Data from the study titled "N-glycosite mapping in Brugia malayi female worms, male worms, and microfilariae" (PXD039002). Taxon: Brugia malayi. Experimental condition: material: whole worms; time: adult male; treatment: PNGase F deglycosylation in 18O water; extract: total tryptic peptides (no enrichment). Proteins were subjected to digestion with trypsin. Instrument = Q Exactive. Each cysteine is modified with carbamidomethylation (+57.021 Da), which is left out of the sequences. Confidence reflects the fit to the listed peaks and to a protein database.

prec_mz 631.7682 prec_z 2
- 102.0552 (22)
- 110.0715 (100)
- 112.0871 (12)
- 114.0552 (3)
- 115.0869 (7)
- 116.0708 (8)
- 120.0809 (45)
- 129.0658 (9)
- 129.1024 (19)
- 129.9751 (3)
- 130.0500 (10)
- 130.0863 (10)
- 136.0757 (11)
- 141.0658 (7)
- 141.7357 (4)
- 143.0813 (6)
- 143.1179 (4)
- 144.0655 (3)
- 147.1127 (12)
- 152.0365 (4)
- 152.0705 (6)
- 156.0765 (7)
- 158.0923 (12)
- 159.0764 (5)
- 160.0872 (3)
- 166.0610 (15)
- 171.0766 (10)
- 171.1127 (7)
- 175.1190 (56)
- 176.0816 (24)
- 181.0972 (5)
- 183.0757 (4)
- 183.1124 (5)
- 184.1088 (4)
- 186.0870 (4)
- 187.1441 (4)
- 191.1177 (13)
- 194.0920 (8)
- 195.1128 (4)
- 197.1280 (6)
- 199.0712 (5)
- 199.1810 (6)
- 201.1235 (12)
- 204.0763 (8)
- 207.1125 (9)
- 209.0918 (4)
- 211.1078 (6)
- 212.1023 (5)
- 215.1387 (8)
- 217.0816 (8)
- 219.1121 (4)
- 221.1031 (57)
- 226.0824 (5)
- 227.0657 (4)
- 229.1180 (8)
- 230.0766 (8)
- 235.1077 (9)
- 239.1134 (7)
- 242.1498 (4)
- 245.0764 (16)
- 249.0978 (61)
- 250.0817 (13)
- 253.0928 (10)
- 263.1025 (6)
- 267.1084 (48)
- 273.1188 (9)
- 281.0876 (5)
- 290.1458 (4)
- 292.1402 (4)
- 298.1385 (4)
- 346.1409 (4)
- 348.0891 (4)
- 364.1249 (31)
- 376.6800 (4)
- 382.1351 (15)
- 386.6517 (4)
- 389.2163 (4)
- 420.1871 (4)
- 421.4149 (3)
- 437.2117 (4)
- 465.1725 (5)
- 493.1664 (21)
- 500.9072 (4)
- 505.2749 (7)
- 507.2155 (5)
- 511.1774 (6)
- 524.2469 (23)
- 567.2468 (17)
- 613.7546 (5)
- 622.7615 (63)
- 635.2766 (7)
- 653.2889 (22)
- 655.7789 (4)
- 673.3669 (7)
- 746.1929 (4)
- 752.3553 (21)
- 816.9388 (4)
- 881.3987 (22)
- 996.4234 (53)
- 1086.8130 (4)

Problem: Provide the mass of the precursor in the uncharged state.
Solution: 1261.522 Da = 2 × (m/z − 1.00728).

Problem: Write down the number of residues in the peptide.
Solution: Number of residues: 10.

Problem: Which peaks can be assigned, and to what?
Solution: {"102.0552": "a1", "110.0715": "Imm-H", "112.0871": "Imm-R-NH3", "120.0809": "Imm-F", "158.0923": "y1-NH3", "175.1190": "y1", "199.0712": "internal-ES-H2O", "201.1235": "internal-EV-CO", "207.1125": "internal-SF-CO", "211.1078": "internal-EV-H2O", "217.0816": "internal-ES", "227.0657": "internal-DE-H2O", "229.1180": "internal-EV", "235.1077": "internal-SF", "239.1134": "a2", "245.0764": "internal-DE", "249.0978": "b2-H2O", "253.0928": "internal-HD", "263.1025": "internal-FD", "267.1084": "b2", "273.1188": "y2-NH3", "290.1458": "y2", "364.1249": "b3-H2O", "376.6800": "y6++", "382.1351": "b3", "420.1871": "y3-NH3", "437.2117": "y3", "493.1664": "b4-H2O", "507.2155": "y4-NH3", "511.1774": "b4", "524.2469": "y4", "567.2468": "y9++", "622.7615": "parent-H2O++", "635.2766": "y5-H2O", "653.2889": "y5", "752.3553": "y6", "881.3987": "y7", "996.4234": "y8"}

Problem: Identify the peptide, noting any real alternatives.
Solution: EHDEVESFDR
Probability: 0.99

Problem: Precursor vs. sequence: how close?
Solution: Error +0.6 ppm vs. calculated m/z 631.7678.

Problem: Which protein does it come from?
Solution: Uncharacterized protein (Bm630, A0A4E9EXP0), residues 100 to 109.

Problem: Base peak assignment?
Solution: Ion Imm-H is the peak at m/z 110.0715: the immonium ion of histidine.